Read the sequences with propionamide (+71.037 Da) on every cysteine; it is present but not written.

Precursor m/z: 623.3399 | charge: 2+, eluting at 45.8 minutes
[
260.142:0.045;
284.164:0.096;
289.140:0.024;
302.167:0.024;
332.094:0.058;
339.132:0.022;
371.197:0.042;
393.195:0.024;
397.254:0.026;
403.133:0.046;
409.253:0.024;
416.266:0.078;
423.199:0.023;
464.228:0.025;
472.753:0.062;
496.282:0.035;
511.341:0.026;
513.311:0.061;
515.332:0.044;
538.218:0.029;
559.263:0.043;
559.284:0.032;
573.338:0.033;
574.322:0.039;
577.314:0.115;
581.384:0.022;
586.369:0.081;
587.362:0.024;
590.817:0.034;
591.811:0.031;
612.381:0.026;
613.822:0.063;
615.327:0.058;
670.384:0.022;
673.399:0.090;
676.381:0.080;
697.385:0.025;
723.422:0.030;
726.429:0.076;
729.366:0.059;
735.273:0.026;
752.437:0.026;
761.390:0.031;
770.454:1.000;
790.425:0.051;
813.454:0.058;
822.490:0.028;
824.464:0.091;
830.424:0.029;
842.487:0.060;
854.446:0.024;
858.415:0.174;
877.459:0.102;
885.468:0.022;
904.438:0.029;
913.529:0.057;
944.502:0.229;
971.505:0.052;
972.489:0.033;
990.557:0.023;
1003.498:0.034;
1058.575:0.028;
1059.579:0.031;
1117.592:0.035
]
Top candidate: STLCPSAVLQR
Posterior probability: 99%
PTMs: only the fixed ones
Calculated monoisotopic mass: 1244.6547 Da
Mass error: +8.5 ppm
Share of listed intensity explained: 43%
Cleavages seen: 6 of 10
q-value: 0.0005
Protein's organism: Homo sapiens
Precursor neutral mass: 1244.665 Da
Fragment annotation:
b(3)-H2O+	284.164
b(3)+	302.167
y(3)+	416.266
y(8)++	472.753
y(4)+	515.332
y(5)+	586.369
y(6)+	673.399
y(7)-H2O+	752.437
y(7)+	770.454
b(8)+	830.424
y(8)+	944.502

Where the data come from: Sample origin: Homo sapiens. The sample: material: cerebral cortex; clinical group: chronic traumatic encephalopathy; extract: sarkosyl-insoluble fraction. enzyme=trypsin. Acquisition was done on timsTOF Pro.